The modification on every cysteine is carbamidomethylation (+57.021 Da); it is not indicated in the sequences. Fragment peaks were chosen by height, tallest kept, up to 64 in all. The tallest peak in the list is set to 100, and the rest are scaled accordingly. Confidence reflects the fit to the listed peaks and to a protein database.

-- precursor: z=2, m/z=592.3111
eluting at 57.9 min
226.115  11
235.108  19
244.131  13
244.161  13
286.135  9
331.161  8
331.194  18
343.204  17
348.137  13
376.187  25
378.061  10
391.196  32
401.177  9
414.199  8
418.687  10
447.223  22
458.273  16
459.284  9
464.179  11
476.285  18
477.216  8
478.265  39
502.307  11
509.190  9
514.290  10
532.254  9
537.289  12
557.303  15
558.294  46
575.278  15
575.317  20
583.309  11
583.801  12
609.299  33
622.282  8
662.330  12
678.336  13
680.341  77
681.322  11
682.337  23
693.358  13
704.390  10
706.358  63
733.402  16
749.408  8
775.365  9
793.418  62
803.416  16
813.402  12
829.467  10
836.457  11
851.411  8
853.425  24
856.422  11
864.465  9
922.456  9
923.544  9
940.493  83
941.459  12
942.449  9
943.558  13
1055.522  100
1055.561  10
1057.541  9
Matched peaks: 244.16 -> y2 +PK; 331.19 -> y3 +S; 478.27 -> y4 +F; 609.30 -> y5 +M; 680.34 -> y6 +A; 793.42 -> y7 +L; 940.49 -> y8 +F; 1055.52 -> y9 +D; 244.13 -> b2 +KD; 391.20 -> b3 +F; 575.32 -> b5 +LA; 706.36 -> b6 +M; 853.43 -> b7 +F; 662.33 -> y6-18; 226.12 -> b2-18; 557.30 -> b5-18; 558.29 -> b5-17; 922.46 -> b8-18; 583.31 -> precursor-18^2+; 583.80 -> precursor-17^2+; 235.11 -> internal FS; 376.19 -> internal DFL; 447.22 -> internal DFLA
Matches:
1. KDFLAMFSPK	0.99
Intensity explained: 62%
Cleavages seen: 8 of 9
Protein match: Leupaxin (LPXN, O60711)
Residues: 260-269
Organism: Homo sapiens
Measured neutral mass: 1182.608 Da
Order not shown by the fragments: P9-K10

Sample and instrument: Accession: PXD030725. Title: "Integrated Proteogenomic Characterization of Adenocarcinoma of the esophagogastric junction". The sample was taken from Homo sapiens. Cleaved with trypsin. Acquisition was done on autoflex.